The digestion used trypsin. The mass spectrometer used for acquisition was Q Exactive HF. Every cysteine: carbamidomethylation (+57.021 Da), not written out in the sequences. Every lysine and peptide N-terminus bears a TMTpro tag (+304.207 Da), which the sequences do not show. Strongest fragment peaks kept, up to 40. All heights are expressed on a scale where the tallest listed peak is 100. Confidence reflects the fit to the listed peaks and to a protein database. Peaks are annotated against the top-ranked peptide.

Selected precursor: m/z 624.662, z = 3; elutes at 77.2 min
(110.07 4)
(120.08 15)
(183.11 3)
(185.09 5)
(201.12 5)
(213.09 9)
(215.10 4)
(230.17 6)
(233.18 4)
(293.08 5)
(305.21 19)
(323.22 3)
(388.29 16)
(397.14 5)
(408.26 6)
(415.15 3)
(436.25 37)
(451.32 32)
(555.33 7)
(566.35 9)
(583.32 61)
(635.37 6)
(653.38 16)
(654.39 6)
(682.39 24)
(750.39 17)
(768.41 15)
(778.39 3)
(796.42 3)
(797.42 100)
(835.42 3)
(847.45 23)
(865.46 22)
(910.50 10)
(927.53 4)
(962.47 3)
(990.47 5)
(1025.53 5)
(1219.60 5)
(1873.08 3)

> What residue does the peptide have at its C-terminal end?
Lysine, K.

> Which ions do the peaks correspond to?
451.32 -> y1 +K, 566.35 -> y2 +D, 653.38 -> y3 +S, 768.41 -> y4 +D, 865.46 -> y5 +P, 962.47 -> y6 +N(-nh3), 436.25 -> b1 +M, 583.32 -> b2 +F, 682.39 -> b3 +V, 797.42 -> b4 +D, 910.50 -> b5 +L, 1219.60 -> b8 +N(-nh3)PD, 635.37 -> y3-H2O, 750.39 -> y4-H2O, 847.45 -> y5-H2O, 408.26 -> a1, 555.33 -> a2, 654.39 -> a3, 185.09 -> int PD-CO, 213.09 -> int PD, 215.10 -> int VD, 397.14 -> int N(-nh3)PDS, 415.15 -> int PDSD, 120.08 -> imm F, 305.21 -> intact tag

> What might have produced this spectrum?
MFVDLN(-nh3)PDSDK
Probability correct: 90%